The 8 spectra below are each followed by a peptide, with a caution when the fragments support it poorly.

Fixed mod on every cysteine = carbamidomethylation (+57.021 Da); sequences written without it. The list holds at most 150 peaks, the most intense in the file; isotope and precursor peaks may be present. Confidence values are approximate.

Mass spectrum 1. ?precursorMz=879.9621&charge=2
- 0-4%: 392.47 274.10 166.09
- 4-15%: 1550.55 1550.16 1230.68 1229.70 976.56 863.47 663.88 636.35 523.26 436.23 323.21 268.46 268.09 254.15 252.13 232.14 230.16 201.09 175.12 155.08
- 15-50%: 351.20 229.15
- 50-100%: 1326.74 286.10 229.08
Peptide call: no reliable match

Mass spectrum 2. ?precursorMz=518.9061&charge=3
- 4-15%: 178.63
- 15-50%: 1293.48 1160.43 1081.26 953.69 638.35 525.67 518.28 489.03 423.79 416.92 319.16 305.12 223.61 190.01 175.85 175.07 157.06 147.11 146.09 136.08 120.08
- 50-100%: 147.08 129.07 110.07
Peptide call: no reliable match

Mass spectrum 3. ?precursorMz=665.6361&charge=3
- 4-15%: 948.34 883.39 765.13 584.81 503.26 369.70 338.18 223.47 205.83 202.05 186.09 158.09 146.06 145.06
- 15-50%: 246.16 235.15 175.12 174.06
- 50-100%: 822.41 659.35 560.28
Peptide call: no peptide assigned

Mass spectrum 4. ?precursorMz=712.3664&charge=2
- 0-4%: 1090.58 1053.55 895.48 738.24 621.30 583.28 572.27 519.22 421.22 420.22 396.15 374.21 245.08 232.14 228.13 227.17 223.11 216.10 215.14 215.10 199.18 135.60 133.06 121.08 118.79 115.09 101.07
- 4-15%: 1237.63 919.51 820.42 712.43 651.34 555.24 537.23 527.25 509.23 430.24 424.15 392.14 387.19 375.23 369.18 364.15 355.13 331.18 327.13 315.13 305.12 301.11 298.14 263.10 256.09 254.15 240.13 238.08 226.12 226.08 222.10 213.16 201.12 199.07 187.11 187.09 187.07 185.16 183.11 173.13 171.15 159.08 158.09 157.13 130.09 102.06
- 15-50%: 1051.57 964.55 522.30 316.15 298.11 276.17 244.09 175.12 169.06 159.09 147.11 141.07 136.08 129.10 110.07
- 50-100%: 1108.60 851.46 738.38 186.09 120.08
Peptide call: ANEGSLISEFVTR as its M+1 isotope
Confidence: 90%
Monoisotopic mass: 1421.7151 Da
Peak identities:
  102.06 E immonium
  120.08 F immonium
  121.08 F immonium iso1
  158.09 a_2
  159.08 int EG-CO
  169.06 b_2-NH3
  173.13 int SL-CO
  175.12 y_1
  183.11 int SL-H2O
  186.09 b_2
  187.07 int EG
  187.09 b_2 iso1
  199.18 int LI-CO
  201.12 int SL
  216.10 int NE-CO
  226.08 int NE-H2O
  227.17 int LI
  244.09 int NE
  276.17 y_2
  298.11 b_3-NH3
  301.11 int NEG
  315.13 b_3
  355.13 b_4-NH3
  364.15 int SEF
  375.23 y_3
  387.19 int EGSL
  522.30 y_4
  555.24 b_6-NH3
  572.27 b_6
  651.34 y_5
  738.38 y_6
  851.46 y_7
  964.55 y_8
  1051.57 y_9
  1090.58 y_10-H2O
  1108.60 y_10
  1237.63 y_11

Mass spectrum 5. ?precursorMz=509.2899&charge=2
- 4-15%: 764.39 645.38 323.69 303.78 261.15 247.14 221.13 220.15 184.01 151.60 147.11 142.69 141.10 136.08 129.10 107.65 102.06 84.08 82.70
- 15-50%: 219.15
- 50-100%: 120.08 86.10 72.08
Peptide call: no confident match

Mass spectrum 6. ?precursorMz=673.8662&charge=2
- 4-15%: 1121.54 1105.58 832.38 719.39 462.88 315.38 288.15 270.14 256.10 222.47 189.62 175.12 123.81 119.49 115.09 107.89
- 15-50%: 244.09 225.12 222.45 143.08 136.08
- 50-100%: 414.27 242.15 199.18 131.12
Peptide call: unknown

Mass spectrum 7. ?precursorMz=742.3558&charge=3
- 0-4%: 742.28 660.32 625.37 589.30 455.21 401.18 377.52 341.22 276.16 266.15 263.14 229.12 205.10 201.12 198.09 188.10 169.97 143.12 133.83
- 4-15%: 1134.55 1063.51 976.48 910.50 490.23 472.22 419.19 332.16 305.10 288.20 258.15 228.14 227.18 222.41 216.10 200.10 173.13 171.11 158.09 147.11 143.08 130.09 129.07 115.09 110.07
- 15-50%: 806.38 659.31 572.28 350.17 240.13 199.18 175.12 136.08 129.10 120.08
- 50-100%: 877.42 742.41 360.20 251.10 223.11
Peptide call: no confident match

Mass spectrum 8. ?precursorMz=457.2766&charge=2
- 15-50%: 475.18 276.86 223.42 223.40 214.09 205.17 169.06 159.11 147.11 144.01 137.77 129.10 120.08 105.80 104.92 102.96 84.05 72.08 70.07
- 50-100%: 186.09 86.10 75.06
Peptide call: unassigned

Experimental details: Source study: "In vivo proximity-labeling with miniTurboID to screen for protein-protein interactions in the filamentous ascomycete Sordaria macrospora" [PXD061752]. Species sampled: Sordaria macrospora. Proteolysis: trypsin. The spectra were recorded on Q Exactive HF. Peaks come from MaxQuant's processed lists, in which most multiply charged fragments are given as 1+.